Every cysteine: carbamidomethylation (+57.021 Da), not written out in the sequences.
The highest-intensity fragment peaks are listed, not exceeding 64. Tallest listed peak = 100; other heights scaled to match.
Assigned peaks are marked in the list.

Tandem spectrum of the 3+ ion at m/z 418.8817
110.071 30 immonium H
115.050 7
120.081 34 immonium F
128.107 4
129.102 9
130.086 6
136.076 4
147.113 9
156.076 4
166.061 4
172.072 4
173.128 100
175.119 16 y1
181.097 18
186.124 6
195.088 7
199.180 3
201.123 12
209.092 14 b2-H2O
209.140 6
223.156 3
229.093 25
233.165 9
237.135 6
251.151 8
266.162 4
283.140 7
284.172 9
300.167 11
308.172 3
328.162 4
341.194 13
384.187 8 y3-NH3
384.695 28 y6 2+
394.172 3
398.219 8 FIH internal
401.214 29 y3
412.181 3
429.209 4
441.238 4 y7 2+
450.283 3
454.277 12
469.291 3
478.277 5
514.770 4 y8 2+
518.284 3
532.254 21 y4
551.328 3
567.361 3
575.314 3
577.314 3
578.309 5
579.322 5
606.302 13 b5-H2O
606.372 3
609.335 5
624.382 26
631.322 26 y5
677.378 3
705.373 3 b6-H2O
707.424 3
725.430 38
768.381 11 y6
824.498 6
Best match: EPFIHVMPER
Probability correct: 99%
Could also be: none
Molecular formula: C57H87N15O15S; Monoisotopic mass: 1253.6227 Da; Intensity explained: 36%; Backbone bonds with an ion: 7 of 9; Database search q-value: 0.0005; Neutral mass: 1253.623 Da; Order not fixed by the main ion series: E1-P2, P8-E9

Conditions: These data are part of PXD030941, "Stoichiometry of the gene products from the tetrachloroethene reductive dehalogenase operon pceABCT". The analysed material came from Dehalobacter restrictus. Peptides were generated by digestion with trypsin. Acquired on Orbitrap Exploris 480 with HCD.